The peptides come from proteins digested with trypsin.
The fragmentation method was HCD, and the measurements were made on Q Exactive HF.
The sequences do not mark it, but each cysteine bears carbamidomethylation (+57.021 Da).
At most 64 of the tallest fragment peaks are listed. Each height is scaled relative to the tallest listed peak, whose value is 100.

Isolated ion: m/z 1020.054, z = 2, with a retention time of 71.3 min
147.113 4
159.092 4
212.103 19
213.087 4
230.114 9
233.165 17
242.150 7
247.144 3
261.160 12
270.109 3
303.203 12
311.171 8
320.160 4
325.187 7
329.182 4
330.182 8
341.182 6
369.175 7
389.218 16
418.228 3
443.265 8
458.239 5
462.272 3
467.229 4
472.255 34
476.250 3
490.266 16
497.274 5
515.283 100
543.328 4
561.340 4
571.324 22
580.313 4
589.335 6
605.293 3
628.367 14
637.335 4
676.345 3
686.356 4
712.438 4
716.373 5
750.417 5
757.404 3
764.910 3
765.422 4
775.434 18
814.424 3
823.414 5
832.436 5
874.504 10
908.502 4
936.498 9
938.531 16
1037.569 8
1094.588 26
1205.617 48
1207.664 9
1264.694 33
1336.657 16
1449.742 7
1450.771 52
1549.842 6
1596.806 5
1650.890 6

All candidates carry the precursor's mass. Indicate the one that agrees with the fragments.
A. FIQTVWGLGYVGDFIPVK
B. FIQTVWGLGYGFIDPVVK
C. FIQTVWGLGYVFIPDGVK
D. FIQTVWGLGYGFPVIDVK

FIQTVWGLGYVFIPDGVK, option C. How many b and y ions match? 15 for A, 15 for B, 18 for C and 15 for D.

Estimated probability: 99%
What each peak is: 147.113 = y1; 159.092 = W immonium; 212.103 = QT-H2O internal; 213.087 = PD internal; 230.114 = QT internal; 233.165 = a2; 242.150 = IQ internal; 247.144 = VF internal; 261.160 = b2; 270.109 = PDG internal; 303.203 = y3; 311.171 = QTV-H2O internal; 320.160 = GYV internal; 329.182 = QTV internal; 369.175 = PDGV internal; 389.218 = b3; 418.228 = y4; 462.272 = a4; 467.229 = GYVF internal; 472.255 = b4-H2O; 490.266 = b4; 497.274 = y5-H2O; 515.283 = y5; 561.340 = a5; 571.324 = b5-H2O; 589.335 = b5; 628.367 = y6; 757.404 = b6-H2O; 775.434 = y7; 814.424 = b7-H2O; 832.436 = b7; 874.504 = y8; 1037.569 = y9; 1094.588 = y10; 1207.664 = y11; 1450.771 = y13; 1549.842 = y14; 1650.890 = y15